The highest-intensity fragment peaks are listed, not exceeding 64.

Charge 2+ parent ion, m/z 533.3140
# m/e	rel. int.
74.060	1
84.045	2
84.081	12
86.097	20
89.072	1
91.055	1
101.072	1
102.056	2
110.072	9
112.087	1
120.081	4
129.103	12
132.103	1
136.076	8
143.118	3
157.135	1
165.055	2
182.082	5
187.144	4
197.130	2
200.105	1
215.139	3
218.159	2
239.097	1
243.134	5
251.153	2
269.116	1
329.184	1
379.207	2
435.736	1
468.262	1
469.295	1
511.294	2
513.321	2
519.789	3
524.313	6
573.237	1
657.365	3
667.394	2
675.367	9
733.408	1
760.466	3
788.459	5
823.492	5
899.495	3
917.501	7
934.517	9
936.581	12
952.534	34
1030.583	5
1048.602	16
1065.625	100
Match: ELRRHLEL
Certainty: 99%
Formula: C46H80N16O13
Calculated monoisotopic mass: 1064.6091 Da
Precursor mass error: +4.1 ppm
Matched intensity: 58%
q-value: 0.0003
Taxon: Homo sapiens
Observed mass: 1064.613 Da
Fragment ions:
y1+ 132.103
y4+ 511.294
y5+ 667.394
y6+ 823.492
y7+ 936.581
b2+ 243.134
b7+ 934.517
b5-NH3+ 675.367
b6-NH3+ 788.459
b7-NH3+ 917.501
a1+ 102.056
a2+ 215.139
precursor-H2O++ 524.313
precursor+ 1065.625
Imm-E-H2O 84.045
Imm-L/I 86.097
Imm-H 110.072
Imm-R-NH3 112.087

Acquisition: This one is from Homo sapiens. The analysis was done without digesting the sample with a protease. Spectra from orbitrap.